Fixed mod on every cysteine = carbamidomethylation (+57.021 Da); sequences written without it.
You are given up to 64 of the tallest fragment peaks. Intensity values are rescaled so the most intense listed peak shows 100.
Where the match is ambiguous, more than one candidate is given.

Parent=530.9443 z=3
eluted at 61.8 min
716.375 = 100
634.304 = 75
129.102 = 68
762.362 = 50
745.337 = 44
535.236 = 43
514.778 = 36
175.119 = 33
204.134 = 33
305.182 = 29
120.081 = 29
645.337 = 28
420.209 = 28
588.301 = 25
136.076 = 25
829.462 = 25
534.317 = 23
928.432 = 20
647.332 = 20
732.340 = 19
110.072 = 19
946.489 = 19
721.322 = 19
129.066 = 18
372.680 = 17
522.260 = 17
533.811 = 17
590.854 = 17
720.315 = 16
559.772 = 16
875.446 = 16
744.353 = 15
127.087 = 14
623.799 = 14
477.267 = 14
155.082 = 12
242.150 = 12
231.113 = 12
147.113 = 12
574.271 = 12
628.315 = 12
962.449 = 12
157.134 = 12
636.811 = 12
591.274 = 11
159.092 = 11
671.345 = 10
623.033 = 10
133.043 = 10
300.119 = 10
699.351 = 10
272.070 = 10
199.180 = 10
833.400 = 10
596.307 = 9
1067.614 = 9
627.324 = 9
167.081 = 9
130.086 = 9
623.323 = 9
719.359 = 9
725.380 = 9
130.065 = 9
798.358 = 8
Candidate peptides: {"KMSNALAIQVDSEGK": "99%"}
Theoretical neutral mass: 1589.8083 Da | Bond coverage: 9 of 14 | Source protein: SNW domain-containing protein 1 (SNW1, Q13573) | Protein positions: 81-95 | Protein's organism: Homo sapiens | Measured neutral mass: 1589.811 Da | Order not shown by the fragments: K1-N4, A5-L6, S12-E13
Ions assigned: 716.375 -> b7 | 634.304 -> y6 | 129.102 -> y1-18 | 762.362 -> y7 | 745.337 -> y7-17 | 535.236 -> y5 | 204.134 -> y2 | 645.337 -> b6 | 420.209 -> y4 | 829.462 -> b8 | 946.489 -> y9 | 372.680 -> y7-18^2 | 875.446 -> y8 | 744.353 -> y7-18 | 242.150 -> internal-IQ | 231.113 -> b4^2 | 147.113 -> y1 | 628.315 -> b6-17 | 699.351 -> b7-17 | 627.324 -> b6-18 | 130.086 -> y1-17

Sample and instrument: The sample originates from Homo sapiens. Conditions of this sample: strain: HEK293T; material: cells. The proteins had been digested by trypsin. Precursor fragmentation: HCD.